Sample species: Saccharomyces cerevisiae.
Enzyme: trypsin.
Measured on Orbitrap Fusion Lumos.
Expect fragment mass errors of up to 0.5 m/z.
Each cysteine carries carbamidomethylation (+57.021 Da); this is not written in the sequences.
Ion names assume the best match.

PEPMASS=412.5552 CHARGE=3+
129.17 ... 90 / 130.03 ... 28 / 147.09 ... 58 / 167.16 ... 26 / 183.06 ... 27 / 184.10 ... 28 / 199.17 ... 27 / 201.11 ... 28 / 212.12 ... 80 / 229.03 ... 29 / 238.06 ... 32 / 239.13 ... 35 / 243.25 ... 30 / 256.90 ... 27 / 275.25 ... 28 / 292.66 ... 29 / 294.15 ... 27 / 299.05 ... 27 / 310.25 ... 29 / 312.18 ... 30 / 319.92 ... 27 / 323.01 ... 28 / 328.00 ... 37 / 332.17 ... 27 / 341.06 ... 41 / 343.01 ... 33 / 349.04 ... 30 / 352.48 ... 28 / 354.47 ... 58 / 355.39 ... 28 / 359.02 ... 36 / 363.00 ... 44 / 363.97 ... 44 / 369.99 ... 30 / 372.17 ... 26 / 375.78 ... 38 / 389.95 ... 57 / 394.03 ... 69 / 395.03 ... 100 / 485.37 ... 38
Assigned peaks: 147.09 -> y_1 +K | 275.25 -> y_2 +K | 485.37 -> y_4 +PL | 243.25 -> y_4^2 | 343.01 -> b_3 +NDL
Interpretation: NDLNLT(+79.97)PLKK
Confidence: good
Close rivals: none in contention
Modified residues: phosphorylation on T6
Error: +9.3 ppm
Share of listed intensity explained: 12%
Backbone bonds with an ion: 4 of 9
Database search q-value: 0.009
Protein match: Ino eighty subunit 1 (IES1, P43579)
Residues: 562-571
Organism: Saccharomyces cerevisiae
Measured neutral mass: 1234.644 Da
Order not fixed by the main ion series: N1-L3, N4-T6, P7-L8